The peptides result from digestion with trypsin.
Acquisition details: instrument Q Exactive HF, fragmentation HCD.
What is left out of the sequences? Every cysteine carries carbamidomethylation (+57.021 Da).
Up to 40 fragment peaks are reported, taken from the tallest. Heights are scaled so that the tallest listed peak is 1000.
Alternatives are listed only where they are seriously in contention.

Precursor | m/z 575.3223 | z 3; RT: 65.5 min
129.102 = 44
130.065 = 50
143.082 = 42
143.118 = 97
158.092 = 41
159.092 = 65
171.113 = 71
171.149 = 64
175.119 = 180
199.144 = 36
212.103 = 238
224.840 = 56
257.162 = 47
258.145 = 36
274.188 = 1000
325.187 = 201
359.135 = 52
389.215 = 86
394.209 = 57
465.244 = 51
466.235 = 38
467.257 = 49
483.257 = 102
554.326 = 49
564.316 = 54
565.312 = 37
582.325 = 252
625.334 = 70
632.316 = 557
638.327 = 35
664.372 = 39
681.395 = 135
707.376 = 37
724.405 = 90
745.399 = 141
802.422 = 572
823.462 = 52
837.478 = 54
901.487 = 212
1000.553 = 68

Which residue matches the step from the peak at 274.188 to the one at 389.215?
Peak-to-peak difference 115.027; matches aspartate (D), residue mass 115.027.

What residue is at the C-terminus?
It is arginine (R).

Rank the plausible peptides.
AAPNLSAVVVGLGWDVR [0.99]

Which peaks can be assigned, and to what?
y2 274.188, y7 802.422, y5 632.316, int(PNLSAV) 582.325, int(PN) 212.103, y8 901.487, int(PNL) 325.187, y1 175.119, y6 745.399, int(PNLSA) 483.257, int(AV-CO) 143.118, b8 724.405, y3 389.215, int(AV) 171.113, b7 625.334, y9 1000.553, imm W 159.092, int(VV-CO) 171.149, b9 823.462, int(GWD) 359.135, b5 467.257, y2-NH3 257.162, b2 143.082, y1-NH3 158.092, b8-NH3 707.376, int(SAV) 258.145, int(VV) 199.144

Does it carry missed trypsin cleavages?
Zero missed sites.

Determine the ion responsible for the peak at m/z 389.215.
Assignment for m/z 389.215: y3, i.e. the last 3 residues (DVR), charge 1+.

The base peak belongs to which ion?
Identity of m/z 274.188: y2 - the last 2 residues (VR), charge 1+.